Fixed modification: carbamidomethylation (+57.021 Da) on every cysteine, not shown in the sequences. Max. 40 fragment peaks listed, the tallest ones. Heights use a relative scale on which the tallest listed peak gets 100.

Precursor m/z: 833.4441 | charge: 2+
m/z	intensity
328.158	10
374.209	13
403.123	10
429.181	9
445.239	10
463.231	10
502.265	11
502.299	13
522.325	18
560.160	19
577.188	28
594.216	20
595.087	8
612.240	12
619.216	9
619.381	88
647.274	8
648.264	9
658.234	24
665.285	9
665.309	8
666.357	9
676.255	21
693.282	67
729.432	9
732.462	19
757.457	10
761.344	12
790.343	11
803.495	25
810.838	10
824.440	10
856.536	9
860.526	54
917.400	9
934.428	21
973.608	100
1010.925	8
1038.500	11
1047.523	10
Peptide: SDYNNVIGALPYLKV (0.99)
Modified residues: none; Monoisotopic mass: 1664.8774 Da; Intensity explained: 68%; Cleavages seen: 7 of 14; Neutral mass: 1664.874 Da; Residues whose order the peaks leave open: S1-N5, Y12-V15
Matched peaks: {"374.209": "internal LPY", "502.299": "internal PYLK", "522.325": "y4", "577.188": "b5-17", "594.216": "b5", "619.381": "y5", "665.285": "a6", "676.255": "b6-17", "693.282": "b6", "732.462": "y6", "803.495": "y7", "824.440": "p-18^2+", "860.526": "y8", "917.400": "b9-17", "934.428": "b9", "973.608": "y9", "1047.523": "b10"}

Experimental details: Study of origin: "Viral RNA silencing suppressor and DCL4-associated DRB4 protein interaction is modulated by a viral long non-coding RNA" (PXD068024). Sample: Nicotiana benthamiana. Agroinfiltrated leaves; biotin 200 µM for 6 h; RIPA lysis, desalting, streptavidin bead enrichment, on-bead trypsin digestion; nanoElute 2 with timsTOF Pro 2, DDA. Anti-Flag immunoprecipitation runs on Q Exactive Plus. Conditions of this sample: material: leaf; treatment: TurboID-EYFP-p14 (bait); extract: streptavidin enrichment of biotinylated proteins; dose: 200 µM biotin; time: 40 h post-infiltration plus 6 h biotin; method: timsTOF Pro 2, DDA. Proteins were digested with trypsin.